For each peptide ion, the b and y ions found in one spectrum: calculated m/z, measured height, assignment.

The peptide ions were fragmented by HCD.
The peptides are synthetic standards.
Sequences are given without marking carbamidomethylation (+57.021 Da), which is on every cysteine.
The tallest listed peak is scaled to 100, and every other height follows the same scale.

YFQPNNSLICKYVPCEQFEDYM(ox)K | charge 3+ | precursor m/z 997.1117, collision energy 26
147.11(1) "y1"
294.15(3) "y2"
311.14(31) "b2"
439.20(36) "b3"
457.21(8) "y3"
572.24(4) "y4"
650.29(3) "b5"
681.77(56) "y10²⁺"
701.28(3) "y5"
731.30(4) "y11²⁺"
764.34(1) "b6"
764.87(6) "b12²⁺"
814.40(8) "b13²⁺"
848.35(6) "y6"
851.37(14) "b7"
876.88(1) "y13²⁺"
956.90(7) "y14²⁺"
964.45(3) "b8"
976.41(4) "y7"
1013.44(4) "y15²⁺"
1069.98(3) "y16²⁺"
1077.54(3) "b9"
1105.45(4) "y8"
1113.50(6) "y17²⁺"
1170.52(3) "y18²⁺"
1227.54(4) "y19²⁺"
1265.48(3) "y9"
1267.06(3) "b20²⁺"
1276.07(100) "y20²⁺"
1340.10(4) "y21²⁺"
1362.53(72) "y10"
1461.60(4) "y11"
1624.67(3) "y12"
1627.79(8) "b13"

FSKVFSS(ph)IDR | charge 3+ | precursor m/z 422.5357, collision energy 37
175.12(100) "y1"
235.11(11) "b2"
290.15(44) "y2"
363.20(5) "b3"
403.23(22) "y3"
462.27(24) "b4"
609.34(5) "b5"
804.33(4) "y6"

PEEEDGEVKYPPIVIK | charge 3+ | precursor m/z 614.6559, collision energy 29
147.11(25) "y1"
227.10(30) "b2"
260.20(24) "y2"
333.73(14) "y6²⁺"
356.15(16) "b3"
359.27(8) "y3"
415.26(5) "y7²⁺"
479.31(10) "y8²⁺"
485.19(15) "b4"
528.84(15) "y9²⁺"
569.40(13) "y5"
588.76(24) "b10²⁺"
600.21(23) "b5"
621.88(18) "y11²⁺"
637.28(10) "b11²⁺"
657.24(8) "b6"
666.45(100) "y6"
679.39(7) "y12²⁺"
685.81(4) "b12²⁺"
742.35(18) "b13²⁺"
743.91(16) "y13²⁺"
786.28(34) "b7"
791.89(20) "b14²⁺"
808.43(62) "y14²⁺"
829.52(60) "y7"
848.43(2) "b15²⁺"
872.95(66) "y15²⁺"
885.35(29) "b8"
957.61(13) "y8"
1013.44(8) "b9"
1056.68(4) "y9"
1176.51(5) "b10"
1242.75(2) "y11"

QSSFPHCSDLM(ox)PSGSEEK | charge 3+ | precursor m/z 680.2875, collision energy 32
147.11(7) "y1"
216.10(5) "b2"
276.16(8) "y2"
367.17(16) "y7²⁺"
440.69(3) "y8²⁺"
492.23(4) "y4"
523.70(2) "b9²⁺"
549.25(10) "y5"
636.28(16) "y6"
733.34(100) "y7"
746.81(4) "y13²⁺"
795.33(10) "y14²⁺"
880.37(9) "y8"
912.38(3) "y16²⁺"
955.90(3) "y17²⁺"
993.46(2) "y9"
1046.40(2) "b9"
1108.48(1) "y10"
1159.48(3) "b10"
1195.51(4) "y11"
1355.55(3) "y12"

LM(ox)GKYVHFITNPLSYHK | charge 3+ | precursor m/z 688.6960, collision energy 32
147.11(82) "y1"
261.13(41) "b2"
284.17(57) "y2"
318.15(6) "b3"
372.71(20) "y6²⁺"
423.22(56) "b7²⁺"
447.24(33) "y3"
496.75(71) "b8²⁺"
534.27(43) "y4"
553.30(19) "b9²⁺"
603.82(10) "b10²⁺"
609.31(14) "b5"
610.33(11) "y10²⁺"
647.35(15) "y5"
660.84(21) "b11²⁺"
678.86(19) "y11²⁺"
708.37(12) "b6"
709.37(12) "b12²⁺"
728.39(12) "y12²⁺"
744.40(100) "y6"
809.43(12) "b14²⁺"
809.92(18) "y13²⁺"
858.45(35) "y7"
902.48(34) "y15²⁺"
959.49(82) "y8"
976.00(7) "y16²⁺"
992.50(6) "b8"
1072.58(37) "y9"
1105.59(6) "b9"
1219.65(23) "y10"
1356.71(9) "y11"

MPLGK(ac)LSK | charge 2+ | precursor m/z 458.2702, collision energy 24
147.11(3) "y1"
229.10(5) "b2"
234.14(2) "y2"
342.18(7) "b3"
344.22(5) "y6²⁺"
347.23(1) "y3"
392.75(100) "y7²⁺"
517.33(1) "y4"
574.36(20) "y5"
682.40(1) "b6"
687.44(28) "y6"
769.43(1) "b7"
784.49(59) "y7"